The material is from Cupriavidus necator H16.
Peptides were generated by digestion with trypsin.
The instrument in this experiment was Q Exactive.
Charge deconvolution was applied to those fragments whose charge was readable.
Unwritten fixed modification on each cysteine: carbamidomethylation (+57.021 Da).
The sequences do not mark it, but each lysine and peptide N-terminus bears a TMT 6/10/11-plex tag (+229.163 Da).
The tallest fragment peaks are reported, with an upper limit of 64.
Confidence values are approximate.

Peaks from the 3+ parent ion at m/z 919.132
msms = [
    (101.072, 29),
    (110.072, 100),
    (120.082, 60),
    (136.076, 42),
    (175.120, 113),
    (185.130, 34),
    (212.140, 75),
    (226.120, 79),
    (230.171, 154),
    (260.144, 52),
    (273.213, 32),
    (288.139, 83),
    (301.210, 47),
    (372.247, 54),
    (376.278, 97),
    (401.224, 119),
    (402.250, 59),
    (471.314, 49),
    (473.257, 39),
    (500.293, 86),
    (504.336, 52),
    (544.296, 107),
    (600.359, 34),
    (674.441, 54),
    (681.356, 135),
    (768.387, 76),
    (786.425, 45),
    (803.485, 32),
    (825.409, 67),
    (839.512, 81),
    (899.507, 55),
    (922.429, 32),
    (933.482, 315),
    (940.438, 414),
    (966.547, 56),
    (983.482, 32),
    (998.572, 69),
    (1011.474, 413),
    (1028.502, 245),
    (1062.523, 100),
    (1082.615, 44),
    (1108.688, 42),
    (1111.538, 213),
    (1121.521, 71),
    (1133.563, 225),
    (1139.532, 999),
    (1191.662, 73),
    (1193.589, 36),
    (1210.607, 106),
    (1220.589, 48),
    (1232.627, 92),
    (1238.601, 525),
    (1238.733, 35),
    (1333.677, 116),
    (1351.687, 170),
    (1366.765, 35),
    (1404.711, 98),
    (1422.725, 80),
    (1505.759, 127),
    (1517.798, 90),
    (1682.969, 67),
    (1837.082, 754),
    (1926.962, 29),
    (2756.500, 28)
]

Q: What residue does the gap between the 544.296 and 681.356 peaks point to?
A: A difference of 137.060 is observed; it matches histidine (H), residue mass 137.059.

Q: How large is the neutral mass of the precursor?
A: A neutral mass of 2754.374 Da follows from (m/z − 1.00728) × 3.

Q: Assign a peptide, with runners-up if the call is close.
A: DGAAHSGDAQVLATVAEPFSAEGGLR (99%)

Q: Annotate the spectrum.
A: 175.120 -> y1, 402.250 -> y4, 933.482 -> y9, 1062.523 -> y10, 1133.563 -> y11, 1232.627 -> y12, 1333.677 -> y13, 1404.711 -> y14, 1517.798 -> y15, 473.257 -> b3, 544.296 -> b4, 681.356 -> b5, 768.387 -> b6, 825.409 -> b7, 940.438 -> b8, 1011.474 -> b9, 1139.532 -> b10, 1238.601 -> b11, 1351.687 -> b12, 1422.725 -> b13, 922.429 -> b8-H2O, 1121.521 -> b10-H2O, 1220.589 -> b11-H2O, 1505.759 -> b14-H2O, 983.482 -> a9, 1111.538 -> a10, 1210.607 -> a11, 185.130 -> int(LA), 101.072 -> immonium Q, 110.072 -> immonium H, 120.082 -> immonium F, 230.171 -> intact tag

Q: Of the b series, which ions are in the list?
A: b3, b4, b5, b6, b7, b8, b9, b10, b11, b12 and b13.

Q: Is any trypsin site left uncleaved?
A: None were missed.

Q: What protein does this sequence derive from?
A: Phosphogluconate dehydratase (edd1, Q0KCF2), residues 400 to 425.